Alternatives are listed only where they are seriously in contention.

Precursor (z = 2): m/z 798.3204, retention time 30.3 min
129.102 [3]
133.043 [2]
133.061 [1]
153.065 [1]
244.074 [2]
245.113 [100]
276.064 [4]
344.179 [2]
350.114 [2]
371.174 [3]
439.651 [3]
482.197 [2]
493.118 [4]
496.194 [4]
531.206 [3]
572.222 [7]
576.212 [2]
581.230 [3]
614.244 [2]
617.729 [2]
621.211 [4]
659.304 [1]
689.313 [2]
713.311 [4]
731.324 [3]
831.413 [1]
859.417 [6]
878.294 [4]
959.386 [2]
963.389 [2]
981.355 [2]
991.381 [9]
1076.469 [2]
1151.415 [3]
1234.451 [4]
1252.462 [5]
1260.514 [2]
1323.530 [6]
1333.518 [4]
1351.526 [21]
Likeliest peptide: DC[Carbamidomethyl]GC[Carbamidomethyl]KPC[Carbamidomethyl]IC[Carbamidomethyl]TVPE, probability 0.99
Modified residues: carbamidomethylation on C2, carbamidomethylation on C4, carbamidomethylation on C7 and carbamidomethylation on C9 | Formula: C62H102N18O23S4 | Theoretical neutral mass: 1594.6248 Da | Matched intensity: 81% | Bonds covered: 8 of 12 | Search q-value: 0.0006
Annotated peaks: 133.043 immonium C(cam), 245.113 y(2), 276.064 b(2), 344.179 y(3), 371.174 int PC[Carbamidomethyl]I, 439.651 b(7) 2+, 493.118 b(4), 496.194 b(8) 2+, 531.206 int PC[Carbamidomethyl]IC[Carbamidomethyl], 576.212 b(9) 2+, 617.729 b(10)-H2O 2+, 621.211 b(5), 731.324 int PC[Carbamidomethyl]IC[Carbamidomethyl]TV, 878.294 b(7), 963.389 a(8), 991.381 b(8), 1151.415 b(9), 1234.451 b(10)-H2O, 1252.462 b(10), 1323.530 a(11), 1333.518 b(11)-H2O, 1351.526 b(11)

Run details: The material is from Homo sapiens. Conditions of this sample: strain: IM-9; material: cells; genotype: overexpression of HA-PTTG1; treatment: anti-HA immunoprecipitation (bait HA-PTTG1); extract: anti-HA agarose immunoprecipitate, SDS-PAGE gel bands. Digestion: trypsin. The measurements used LTQ Orbitrap as the mass spectrometer and HCD for fragmentation.